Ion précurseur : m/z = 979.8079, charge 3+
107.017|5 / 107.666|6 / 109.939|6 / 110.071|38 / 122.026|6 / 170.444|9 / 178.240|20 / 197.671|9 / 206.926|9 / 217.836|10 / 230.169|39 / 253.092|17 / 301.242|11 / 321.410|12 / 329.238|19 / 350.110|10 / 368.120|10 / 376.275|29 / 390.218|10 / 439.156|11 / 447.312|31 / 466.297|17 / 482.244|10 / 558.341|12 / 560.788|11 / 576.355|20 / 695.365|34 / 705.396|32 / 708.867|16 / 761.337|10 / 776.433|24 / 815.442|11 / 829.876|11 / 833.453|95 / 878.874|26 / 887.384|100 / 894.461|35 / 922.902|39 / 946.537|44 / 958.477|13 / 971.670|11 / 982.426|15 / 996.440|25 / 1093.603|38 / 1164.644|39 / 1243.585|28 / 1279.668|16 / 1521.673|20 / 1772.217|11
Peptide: [TMT6plex]-VHNDAQSFDYDHDAFLGAEEAK[TMT6plex]
Reliability: confident, 99%
PTMs: a TMT 6/10/11-plex tag on the N-terminus and a TMT 6/10/11-plex tag on K22
Elemental formula: C124[13C]8H191N31[15N]2O43
Bond coverage: 16 of 21
From protein: Calumenin (CALU, A0ABI7WYV0)
Protein positions: 38-59
Organism: Felis catus
Interpreted peaks: 110.07: H immonium | 230.17: intact tag | 253.09: int(DH) | 301.24: a1 | 329.24: b1 | 368.12: int(DHD) | 376.28: y1 | 439.16: int(DHDA) | 447.31: y2 | 466.30: b2 | 482.24: b7-H2O 2+ | 558.34: y3-H2O | 576.36: y3 | 695.37: b4 | 705.40: y4 | 708.87: y11 2+ | 761.34: b11 2+ | 776.43: y5 | 815.44: y6-H2O | 829.88: b12 2+ | 833.45: y6 | 878.87: b13-NH3 2+ | 887.38: b13 2+ | 894.46: b6 | 922.90: b14 2+ | 946.54: y7 | 996.44: b15 2+ | 1093.60: y8 | 1164.64: y9 | 1243.59: b9 | 1279.67: y10 | 1521.67: b11

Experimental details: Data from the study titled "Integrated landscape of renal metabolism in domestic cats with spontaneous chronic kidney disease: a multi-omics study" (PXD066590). In terms of species, the sample is from Felis catus. Conditions of this sample: material: kidney cortex. Peptides were generated by digestion with trypsin. Spectra were acquired on Orbitrap Fusion Lumos.